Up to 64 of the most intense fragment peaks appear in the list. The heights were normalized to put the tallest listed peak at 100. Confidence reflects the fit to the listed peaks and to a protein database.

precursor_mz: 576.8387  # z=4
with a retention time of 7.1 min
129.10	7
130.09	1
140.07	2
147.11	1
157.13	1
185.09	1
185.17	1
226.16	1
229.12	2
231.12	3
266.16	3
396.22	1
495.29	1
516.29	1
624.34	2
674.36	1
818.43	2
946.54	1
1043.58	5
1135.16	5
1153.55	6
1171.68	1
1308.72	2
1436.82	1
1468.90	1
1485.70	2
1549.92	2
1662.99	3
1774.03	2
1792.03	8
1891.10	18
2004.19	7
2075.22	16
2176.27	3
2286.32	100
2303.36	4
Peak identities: y16 = 1891.10; y18 = 2075.22; y15 = 1792.03; y1-H2O = 129.10; y17 = 2004.19; y9 = 1043.58; y19 = 2176.27; y14 = 1662.99; y11 = 1308.72; y15-H2O = 1774.03; b6-H2O = 624.34; y13 = 1549.92; y7 = 818.43; y10 = 1171.68; y12 = 1436.82; y1 = 147.11; b4-H2O = 396.22; b13-H2O = 1468.90; b5-H2O = 495.29; y1-NH3 = 130.09
Putative peptide: QTALVELLKHKPKATEEQLK (prob. 99%)
PTMs: none
Molecular formula: C103H178N28O31
Theoretical neutral mass: 2303.3213 Da
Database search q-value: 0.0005

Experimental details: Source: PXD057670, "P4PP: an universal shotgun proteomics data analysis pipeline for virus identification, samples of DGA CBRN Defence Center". Conditions of this sample: strain: Vero; material: cell culture supernatant; extract: SP3 bead-based trypsin digest. Digested with trypsin. MS/MS acquired on Q Exactive.